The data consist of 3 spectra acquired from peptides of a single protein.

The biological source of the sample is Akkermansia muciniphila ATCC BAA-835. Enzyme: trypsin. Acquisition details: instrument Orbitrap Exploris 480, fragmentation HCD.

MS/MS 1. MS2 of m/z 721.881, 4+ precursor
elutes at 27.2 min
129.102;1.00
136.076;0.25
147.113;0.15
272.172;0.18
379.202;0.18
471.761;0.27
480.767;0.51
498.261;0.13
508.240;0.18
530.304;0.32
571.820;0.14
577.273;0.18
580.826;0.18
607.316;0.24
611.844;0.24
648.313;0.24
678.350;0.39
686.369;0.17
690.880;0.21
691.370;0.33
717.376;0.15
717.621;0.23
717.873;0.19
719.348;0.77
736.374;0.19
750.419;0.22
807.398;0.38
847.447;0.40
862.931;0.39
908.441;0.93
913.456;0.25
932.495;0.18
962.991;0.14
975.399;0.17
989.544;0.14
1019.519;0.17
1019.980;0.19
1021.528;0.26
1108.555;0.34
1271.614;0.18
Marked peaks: 129.102 is y1-H2O, 136.076 is immonium Y, 147.113 is y1, 379.202 is y3, 471.761 is b8-H2O^2, 480.767 is b8^2, 508.240 is y4, 530.304 is b9^2, 571.820 is b10-H2O^2, 577.273 is b4, 580.826 is b10^2, 607.316 is y5, 648.313 is b5, 678.350 is y6, 686.369 is b12^2, 717.376 is precursor-H2O^4, 717.621 is precursor-NH3^4, 717.873 is precursor-NH3^4+i, 719.348 is b6, 736.374 is b19^3, 750.419 is b13^2, 807.398 is y7, 847.447 is b7, 862.931 is y15^2, 908.441 is y8, 913.456 is y16^2, 932.495 is b16^2, 962.991 is y17^2, 1019.519 is y18^2, 1021.528 is y9, 1108.555 is y10, 1271.614 is y11
First choice: RYQEAAKLVTPNKNYSITEAVETMK
Estimated confidence: 0.99
Not ruled out: none found

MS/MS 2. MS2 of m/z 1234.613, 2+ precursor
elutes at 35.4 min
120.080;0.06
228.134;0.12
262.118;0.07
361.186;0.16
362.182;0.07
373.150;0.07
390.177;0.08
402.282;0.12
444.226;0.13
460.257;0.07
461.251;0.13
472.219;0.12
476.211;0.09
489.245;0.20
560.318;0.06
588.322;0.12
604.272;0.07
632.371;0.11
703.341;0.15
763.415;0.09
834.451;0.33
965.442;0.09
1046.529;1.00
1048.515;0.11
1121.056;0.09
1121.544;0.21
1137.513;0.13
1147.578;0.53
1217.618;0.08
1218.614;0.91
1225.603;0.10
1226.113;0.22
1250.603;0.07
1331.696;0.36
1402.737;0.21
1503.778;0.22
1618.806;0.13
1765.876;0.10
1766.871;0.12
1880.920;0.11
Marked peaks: 120.080 is immonium F, 228.134 is b2, 262.118 is int. GGF, 361.186 is int. GGFV, 390.177 is int. QGGF, 402.282 is y3, 461.251 is a5, 472.219 is b5-NH3, 489.245 is b5, 632.371 is y5, 703.341 is b7, 763.415 is y6, 834.451 is y7, 965.442 is b9, 1046.529 is y9, 1121.056 is y21^2, 1137.513 is b11, 1147.578 is y10, 1218.614 is y11, 1225.603 is precursor-H2O^2, 1226.113 is precursor-H2O^2+i, 1250.603 is b12, 1331.696 is y12, 1402.737 is y13, 1503.778 is y14, 1618.806 is y15, 1765.876 is y16, 1766.871 is y16+i, 1880.920 is y17
First choice: VQGGFVDFDTAIATPDAMTEVRK
Estimated confidence: 0.99
Not ruled out: none found

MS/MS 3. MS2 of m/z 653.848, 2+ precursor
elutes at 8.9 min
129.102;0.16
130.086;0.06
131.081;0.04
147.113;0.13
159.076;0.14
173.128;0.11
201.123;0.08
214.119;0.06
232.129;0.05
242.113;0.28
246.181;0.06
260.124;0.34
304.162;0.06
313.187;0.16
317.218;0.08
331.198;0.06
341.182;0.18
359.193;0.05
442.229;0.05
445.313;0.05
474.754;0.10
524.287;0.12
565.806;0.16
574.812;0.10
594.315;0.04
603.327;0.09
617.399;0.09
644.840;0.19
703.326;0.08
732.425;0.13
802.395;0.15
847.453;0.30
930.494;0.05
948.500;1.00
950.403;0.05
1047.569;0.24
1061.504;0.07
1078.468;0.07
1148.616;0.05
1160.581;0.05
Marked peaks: 129.102 is y1-H2O, 130.086 is y1-NH3, 131.081 is a2, 147.113 is y1, 159.076 is b2, 173.128 is int. TV-CO, 201.123 is int. TV, 232.129 is a3, 242.113 is b3-H2O, 246.181 is y2, 260.124 is b3, 317.218 is y3, 331.198 is a4, 341.182 is b4-H2O, 359.193 is b4, 442.229 is b5-H2O, 445.313 is y4, 474.754 is y9^2, 524.287 is y10^2, 565.806 is y11-H2O^2, 574.812 is y11^2, 594.315 is y12-H2O^2, 603.327 is y12^2, 617.399 is y6, 644.840 is precursor-H2O^2, 732.425 is y7, 847.453 is y8, 930.494 is y9-H2O, 948.500 is y9, 1047.569 is y10, 1061.504 is b11, 1148.616 is y11, 1160.581 is b12
First choice: TGTVTDDTAKAVK
Estimated confidence: 0.99
Not ruled out: none found

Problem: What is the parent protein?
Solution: Large ribosomal subunit protein uL1 (rplA, B2UQY5).

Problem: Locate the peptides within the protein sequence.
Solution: RYQEAAKLVTPNKNYSITEAVETMK (8-32), VQGGFVDFDTAIATPDAMTEVRK (105-127), TGTVTDDTAKAVK (143-155).

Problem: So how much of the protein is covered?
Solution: 61 of its 233 residues (26%).